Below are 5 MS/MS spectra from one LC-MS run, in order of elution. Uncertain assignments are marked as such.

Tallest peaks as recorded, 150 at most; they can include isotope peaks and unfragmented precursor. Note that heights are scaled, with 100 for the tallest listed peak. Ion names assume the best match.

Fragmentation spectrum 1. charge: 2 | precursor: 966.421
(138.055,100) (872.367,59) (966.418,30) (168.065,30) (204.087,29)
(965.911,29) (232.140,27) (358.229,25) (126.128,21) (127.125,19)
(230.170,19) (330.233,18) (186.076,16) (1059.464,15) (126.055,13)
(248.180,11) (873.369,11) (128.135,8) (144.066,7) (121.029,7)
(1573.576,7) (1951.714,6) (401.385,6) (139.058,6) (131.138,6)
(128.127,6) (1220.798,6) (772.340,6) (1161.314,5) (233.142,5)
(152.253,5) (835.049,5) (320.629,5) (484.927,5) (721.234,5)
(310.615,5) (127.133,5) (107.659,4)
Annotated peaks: 232.140 -> y2 | 872.367 -> y8 | 358.229 -> b1 | 1059.464 -> b7 | 330.233 -> a1 | 230.170 -> whole tag | 126.128 -> reporter | 127.125 -> reporter | 127.133 -> reporter | 128.127 -> reporter | 128.135 -> reporter | 131.138 -> reporter | 233.142 -> y2+i | 873.369 -> y8+i
Rank 1: [+229.1629]-QPC[+57.0215]QSNDPGC[+57.0215]PNDGR with an M+1 precursor
ID confidence: 60%
Competing matches: none of these [40%]
Neutral mass: 1930.827 Da (M+1 peak)

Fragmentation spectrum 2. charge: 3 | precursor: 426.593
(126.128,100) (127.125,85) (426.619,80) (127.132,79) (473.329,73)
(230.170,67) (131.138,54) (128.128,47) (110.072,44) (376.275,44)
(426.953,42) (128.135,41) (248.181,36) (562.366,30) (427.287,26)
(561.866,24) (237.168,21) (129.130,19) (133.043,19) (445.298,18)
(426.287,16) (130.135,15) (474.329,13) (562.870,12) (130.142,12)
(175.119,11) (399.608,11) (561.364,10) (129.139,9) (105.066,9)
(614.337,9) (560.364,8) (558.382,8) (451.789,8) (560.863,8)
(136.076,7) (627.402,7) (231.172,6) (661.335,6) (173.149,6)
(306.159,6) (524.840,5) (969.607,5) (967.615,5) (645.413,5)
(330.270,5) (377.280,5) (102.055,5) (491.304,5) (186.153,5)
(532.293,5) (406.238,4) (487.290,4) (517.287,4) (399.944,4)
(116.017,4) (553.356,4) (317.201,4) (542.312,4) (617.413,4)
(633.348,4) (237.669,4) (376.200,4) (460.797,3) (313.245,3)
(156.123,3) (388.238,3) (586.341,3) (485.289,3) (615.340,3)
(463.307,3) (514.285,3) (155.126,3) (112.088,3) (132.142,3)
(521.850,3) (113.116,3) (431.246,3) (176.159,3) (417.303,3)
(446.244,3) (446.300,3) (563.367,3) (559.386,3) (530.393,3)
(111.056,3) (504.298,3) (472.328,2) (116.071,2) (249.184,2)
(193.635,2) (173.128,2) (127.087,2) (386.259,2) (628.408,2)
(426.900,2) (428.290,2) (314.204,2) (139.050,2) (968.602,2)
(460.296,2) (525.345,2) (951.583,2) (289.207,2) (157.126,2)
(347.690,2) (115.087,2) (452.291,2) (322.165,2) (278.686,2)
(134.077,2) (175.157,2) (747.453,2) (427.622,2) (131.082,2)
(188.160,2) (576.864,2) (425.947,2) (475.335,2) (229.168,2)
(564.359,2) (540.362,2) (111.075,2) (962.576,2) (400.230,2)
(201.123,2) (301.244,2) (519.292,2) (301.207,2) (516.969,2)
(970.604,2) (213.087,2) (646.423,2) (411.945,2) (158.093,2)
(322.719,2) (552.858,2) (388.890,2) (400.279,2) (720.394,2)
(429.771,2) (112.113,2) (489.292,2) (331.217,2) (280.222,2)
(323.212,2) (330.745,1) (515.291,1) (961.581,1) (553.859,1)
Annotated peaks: 376.275 -> y1 | 473.329 -> y2 | 237.168 -> y2^2 | 720.394 -> y4 | 445.298 -> b2 | 558.382 -> b3 | 645.413 -> b4 | 323.212 -> b4^2 | 627.402 -> b4-18 | 314.204 -> b4-18^2 | 330.270 -> a1 | 417.303 -> a2 | 133.043 -> imm C(cam) | 230.170 -> whole tag | 126.128 -> reporter | 127.125 -> reporter | 127.132 -> reporter | 128.128 -> reporter | 128.135 -> reporter | 129.130 -> reporter | 129.139 -> reporter | 130.135 -> reporter | 130.142 -> reporter | 131.138 -> reporter | 132.142 -> reporter+i | 231.172 -> whole tag+i | 237.669 -> y2^2+i | 377.280 -> y1+i | 446.300 -> b2+i | 474.329 -> y2+i | 475.335 -> y2+2i | 559.386 -> b3+i | 628.408 -> b4-18+i
Rank 1: K[+229.1629]SLSC[+57.0215]PK[+229.1629]
ID confidence: 50%
Competing matches: none of these [50%]
Neutral mass: 1276.757 Da

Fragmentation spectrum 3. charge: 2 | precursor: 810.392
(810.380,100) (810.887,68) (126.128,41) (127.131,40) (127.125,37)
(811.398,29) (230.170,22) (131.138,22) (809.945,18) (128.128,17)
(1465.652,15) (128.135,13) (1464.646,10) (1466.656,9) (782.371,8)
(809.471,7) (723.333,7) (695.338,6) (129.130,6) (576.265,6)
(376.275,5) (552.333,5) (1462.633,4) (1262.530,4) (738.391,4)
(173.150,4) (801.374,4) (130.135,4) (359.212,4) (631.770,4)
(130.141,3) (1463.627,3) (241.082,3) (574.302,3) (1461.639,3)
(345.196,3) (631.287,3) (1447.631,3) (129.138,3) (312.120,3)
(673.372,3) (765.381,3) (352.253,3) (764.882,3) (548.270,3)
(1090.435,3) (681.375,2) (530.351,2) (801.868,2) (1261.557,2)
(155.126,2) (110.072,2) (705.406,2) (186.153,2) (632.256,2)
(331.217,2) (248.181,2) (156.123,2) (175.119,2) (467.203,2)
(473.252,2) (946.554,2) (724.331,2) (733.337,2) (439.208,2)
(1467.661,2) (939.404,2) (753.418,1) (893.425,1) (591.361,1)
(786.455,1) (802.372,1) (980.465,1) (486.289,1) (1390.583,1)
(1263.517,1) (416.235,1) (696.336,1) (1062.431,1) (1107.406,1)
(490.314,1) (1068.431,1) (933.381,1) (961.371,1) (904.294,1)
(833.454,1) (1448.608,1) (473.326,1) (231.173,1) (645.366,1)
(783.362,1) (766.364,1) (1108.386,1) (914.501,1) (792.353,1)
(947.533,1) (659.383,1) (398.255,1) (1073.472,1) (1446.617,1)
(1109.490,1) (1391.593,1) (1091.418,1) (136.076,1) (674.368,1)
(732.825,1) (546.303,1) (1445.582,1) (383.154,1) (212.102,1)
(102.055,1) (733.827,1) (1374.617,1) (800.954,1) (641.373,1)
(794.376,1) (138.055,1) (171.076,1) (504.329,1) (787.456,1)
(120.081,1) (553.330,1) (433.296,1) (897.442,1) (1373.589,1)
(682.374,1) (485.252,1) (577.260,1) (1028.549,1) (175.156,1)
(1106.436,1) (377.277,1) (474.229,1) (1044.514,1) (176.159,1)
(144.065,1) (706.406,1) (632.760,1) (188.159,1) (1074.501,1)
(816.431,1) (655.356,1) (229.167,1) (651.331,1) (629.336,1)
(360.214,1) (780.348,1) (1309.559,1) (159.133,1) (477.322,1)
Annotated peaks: 376.275 -> y1 | 473.326 -> y2 | 530.351 -> y3 | 681.375 -> y4 | 897.442 -> y6 | 1044.514 -> y7 | 1261.557 -> y9 | 631.287 -> y9^2 | 359.212 -> b1 | 416.235 -> b2 | 576.265 -> b3 | 723.333 -> b4 | 939.404 -> b6 | 1090.435 -> b7 | 792.353 -> b5-18 | 331.217 -> a1 | 548.270 -> a3 | 695.338 -> a4 | 1062.431 -> a7 | 102.055 -> imm E | 120.081 -> imm F | 230.170 -> whole tag | 126.128 -> reporter | 127.125 -> reporter | 127.131 -> reporter | 128.128 -> reporter | 128.135 -> reporter | 129.130 -> reporter | 129.138 -> reporter | 130.135 -> reporter | 130.141 -> reporter | 131.138 -> reporter | 231.173 -> whole tag+i | 360.214 -> b1+i | 377.277 -> y1+i | 682.374 -> y4+i | 696.336 -> a4+i | 724.331 -> b4+i
Rank 1: [+229.1629]-EGC[+57.0215]FSEEGPK[+229.1629] with a sodium ion in place of a proton (+21.982 Da) (unlocalised)
ID confidence: 90%
Protein match: Albumin (ALB, P49822); Neutral mass: 1618.769 Da

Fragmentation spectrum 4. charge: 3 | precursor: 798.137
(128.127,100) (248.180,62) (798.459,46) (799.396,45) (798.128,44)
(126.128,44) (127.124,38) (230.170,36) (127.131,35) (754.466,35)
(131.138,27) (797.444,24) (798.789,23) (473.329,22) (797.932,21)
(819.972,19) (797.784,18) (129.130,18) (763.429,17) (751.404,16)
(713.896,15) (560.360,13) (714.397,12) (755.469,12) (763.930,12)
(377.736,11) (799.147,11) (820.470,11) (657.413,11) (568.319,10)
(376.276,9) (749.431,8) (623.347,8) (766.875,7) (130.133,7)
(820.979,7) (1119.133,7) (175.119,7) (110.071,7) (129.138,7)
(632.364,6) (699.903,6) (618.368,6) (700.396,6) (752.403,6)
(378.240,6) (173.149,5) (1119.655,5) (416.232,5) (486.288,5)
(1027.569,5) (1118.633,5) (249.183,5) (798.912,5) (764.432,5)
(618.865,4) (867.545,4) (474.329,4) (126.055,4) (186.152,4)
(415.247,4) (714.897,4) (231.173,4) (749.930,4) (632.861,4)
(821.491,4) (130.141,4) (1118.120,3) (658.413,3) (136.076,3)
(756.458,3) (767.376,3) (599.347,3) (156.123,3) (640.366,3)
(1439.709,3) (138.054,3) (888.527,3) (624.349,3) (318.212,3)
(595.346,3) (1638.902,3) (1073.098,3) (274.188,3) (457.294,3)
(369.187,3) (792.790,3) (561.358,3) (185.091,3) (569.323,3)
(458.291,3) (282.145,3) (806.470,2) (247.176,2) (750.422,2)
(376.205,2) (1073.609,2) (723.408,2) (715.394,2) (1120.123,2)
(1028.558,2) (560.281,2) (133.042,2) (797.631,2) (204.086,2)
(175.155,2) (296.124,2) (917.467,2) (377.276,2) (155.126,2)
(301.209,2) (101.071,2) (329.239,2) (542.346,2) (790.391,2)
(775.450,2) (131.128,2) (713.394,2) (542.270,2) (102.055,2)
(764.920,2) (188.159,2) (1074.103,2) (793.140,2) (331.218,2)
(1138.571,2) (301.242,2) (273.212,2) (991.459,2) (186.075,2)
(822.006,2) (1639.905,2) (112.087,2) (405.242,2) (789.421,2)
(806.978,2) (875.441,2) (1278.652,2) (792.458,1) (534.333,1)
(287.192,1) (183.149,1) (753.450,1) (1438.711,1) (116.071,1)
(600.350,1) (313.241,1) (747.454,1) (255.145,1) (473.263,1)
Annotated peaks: 376.276 -> y1 | 473.329 -> y2 | 560.360 -> y3 | 657.413 -> y4 | 754.466 -> y5 | 377.736 -> y5^2 | 867.545 -> y6 | 301.209 -> b1 | 542.346 -> y3-18 | 273.212 -> a1 | 282.145 -> internal PPS | 101.071 -> imm Q | 110.071 -> imm H | 112.087 -> imm R-17 | 136.076 -> imm Y | 230.170 -> whole tag | 126.128 -> reporter | 127.124 -> reporter | 127.131 -> reporter | 128.127 -> reporter | 129.130 -> reporter | 129.138 -> reporter | 130.133 -> reporter | 130.141 -> reporter | 131.138 -> reporter | 231.173 -> whole tag+i | 377.276 -> y1+i | 378.240 -> y5^2+i | 474.329 -> y2+i | 561.358 -> y3+i | 658.413 -> y4+i | 755.469 -> y5+i
Rank 1: [+229.1629]-ARGQAHQPSVYVLPPSPK[+229.1629] with an M+2 precursor
ID confidence: 70%
Competing matches: none of these [30%]
Neutral mass: 2391.389 Da (M+2 peak)

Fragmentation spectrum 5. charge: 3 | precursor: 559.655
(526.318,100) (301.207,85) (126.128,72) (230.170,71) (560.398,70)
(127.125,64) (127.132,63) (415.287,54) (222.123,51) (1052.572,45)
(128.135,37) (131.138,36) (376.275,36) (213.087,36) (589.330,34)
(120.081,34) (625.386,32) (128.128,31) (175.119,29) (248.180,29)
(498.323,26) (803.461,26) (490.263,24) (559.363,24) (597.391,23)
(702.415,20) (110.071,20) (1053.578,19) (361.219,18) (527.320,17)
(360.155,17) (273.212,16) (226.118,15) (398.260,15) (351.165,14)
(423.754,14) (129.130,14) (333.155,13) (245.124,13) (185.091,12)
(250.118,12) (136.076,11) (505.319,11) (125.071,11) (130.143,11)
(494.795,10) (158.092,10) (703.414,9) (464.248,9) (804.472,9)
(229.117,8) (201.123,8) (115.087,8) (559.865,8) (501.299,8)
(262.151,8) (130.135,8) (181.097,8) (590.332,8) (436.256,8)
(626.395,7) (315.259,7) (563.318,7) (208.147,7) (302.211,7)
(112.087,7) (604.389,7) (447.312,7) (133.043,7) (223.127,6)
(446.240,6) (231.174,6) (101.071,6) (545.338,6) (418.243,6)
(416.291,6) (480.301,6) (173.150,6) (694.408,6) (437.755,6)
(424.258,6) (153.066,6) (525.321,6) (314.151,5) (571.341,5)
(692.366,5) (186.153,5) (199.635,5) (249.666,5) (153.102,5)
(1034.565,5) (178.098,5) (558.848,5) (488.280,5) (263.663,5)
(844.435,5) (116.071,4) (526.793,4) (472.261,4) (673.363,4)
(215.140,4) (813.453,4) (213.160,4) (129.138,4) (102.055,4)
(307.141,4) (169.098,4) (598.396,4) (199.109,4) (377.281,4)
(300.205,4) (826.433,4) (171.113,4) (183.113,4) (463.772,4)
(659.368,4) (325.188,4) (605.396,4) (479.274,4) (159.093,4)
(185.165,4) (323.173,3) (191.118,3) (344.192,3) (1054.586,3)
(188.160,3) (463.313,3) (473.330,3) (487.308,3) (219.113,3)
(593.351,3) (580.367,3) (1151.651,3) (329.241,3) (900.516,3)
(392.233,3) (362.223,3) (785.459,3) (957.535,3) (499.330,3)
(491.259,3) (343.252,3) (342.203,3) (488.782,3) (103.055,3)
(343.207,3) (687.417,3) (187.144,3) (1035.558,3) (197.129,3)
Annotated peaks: no assignments
Rank 1: none found
Neutral mass: 1675.943 Da

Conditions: The specimen is from Canis lupus familiaris. CSF proteins (35 µg) reduced, alkylated, acetone-precipitated, trypsin-digested, TMT 10-plex labelled with pooled internal standard (131); nano-LC on 50 cm PepMap C18, 120 min gradient, Q Exactive Plus positive DDA Top8. Recorded for this sample: material: cerebrospinal fluid; multiplexed groups: intervertebral disc herniation and healthy control, with pooled internal standard. The peptides come from proteins digested with trypsin. Spectra from Q Exactive Plus.